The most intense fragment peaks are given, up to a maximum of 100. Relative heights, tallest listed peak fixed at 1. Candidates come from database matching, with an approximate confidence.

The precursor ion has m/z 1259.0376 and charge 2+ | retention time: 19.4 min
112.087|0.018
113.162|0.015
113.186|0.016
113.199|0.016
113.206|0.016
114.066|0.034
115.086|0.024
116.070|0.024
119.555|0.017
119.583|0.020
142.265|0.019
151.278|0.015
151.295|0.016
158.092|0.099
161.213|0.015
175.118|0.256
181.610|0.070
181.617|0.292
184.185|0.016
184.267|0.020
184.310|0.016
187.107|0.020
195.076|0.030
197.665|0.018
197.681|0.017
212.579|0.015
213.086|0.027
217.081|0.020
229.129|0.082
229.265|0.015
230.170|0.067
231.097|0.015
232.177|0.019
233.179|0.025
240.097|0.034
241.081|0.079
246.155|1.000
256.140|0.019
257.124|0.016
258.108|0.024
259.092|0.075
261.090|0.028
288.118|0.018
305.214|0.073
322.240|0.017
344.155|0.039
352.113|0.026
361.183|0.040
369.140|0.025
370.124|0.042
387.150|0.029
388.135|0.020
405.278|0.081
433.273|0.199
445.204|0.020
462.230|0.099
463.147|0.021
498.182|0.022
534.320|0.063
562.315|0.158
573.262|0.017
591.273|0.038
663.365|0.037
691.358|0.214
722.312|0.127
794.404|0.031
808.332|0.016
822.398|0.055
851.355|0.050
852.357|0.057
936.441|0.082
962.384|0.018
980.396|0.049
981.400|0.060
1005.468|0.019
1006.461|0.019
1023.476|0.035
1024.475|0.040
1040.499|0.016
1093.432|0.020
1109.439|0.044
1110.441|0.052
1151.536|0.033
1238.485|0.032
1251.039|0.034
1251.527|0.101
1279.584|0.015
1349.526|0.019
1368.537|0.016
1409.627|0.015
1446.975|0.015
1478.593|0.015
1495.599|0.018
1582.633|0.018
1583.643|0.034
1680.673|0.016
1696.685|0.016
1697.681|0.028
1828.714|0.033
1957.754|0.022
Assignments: 175.118: y1, 246.155: y2, 361.183: y3, 462.230: y4, 591.273: y5, 722.312: y6, 851.355: y7, 980.396: y8, 1109.439: y9, 1238.485: y10, 433.273: b1, 562.315: b2, 691.358: b3, 822.398: b4, 936.441: b5, 1023.476: b6, 1151.536: b7, 1279.584: b8, 158.092: y1-NH3, 229.129: y2-NH3, 344.155: y3-NH3, 445.204: y4-NH3, 573.262: y5-H2O, 962.384: y8-H2O, 1349.526: y11-NH3, 1005.468: b6-H2O, 405.278: a1, 534.320: a2, 663.365: a3, 794.404: a4, 213.086: int. ET-H2O, 217.081: int. TD, 231.097: int. ET, 240.097: int. QE-H2O, 241.081: int. EE-H2O, 257.124: int. QQ, 258.108: int. QE, 259.092: int. EE, 261.090: int. EM, 288.118: int. TDA, 369.140: int. QEE-H2O, 370.124: int. EEE-H2O, 387.150: int. QEE, 388.135: int. EEE, 112.087: immonium R-NH3, 305.214: cleaved tag, 981.400: y8 isotope, 1024.475: b6 isotope, 1110.441: y9 isotope
Candidate peptides: {"[TMTpro]-QEEMNSQQEEEEMETDAR": "almost certain"}
Molecular formula: C92[13C]7H158N26[15N]2O44S2 | Error: +0.1 ppm | Explained intensity: 71% | Backbone bonds with an ion: 17 of 17 | Protein: Splicing factor 3B subunit 2 (SF3B2, Q13435) | Location: 284-301 | Protein's organism: Homo sapiens | Stretches of unproven order: none

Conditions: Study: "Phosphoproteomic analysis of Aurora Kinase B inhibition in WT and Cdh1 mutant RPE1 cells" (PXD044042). Sample organism: Homo sapiens. The sample: strain: RPE1; material: cells; tmt mix: wild type and Cdh1 mutant, barasertib and untreated. Peptides were generated by digestion with trypsin. Peptides were fragmented with HCD and the spectra were recorded on Orbitrap Eclipse.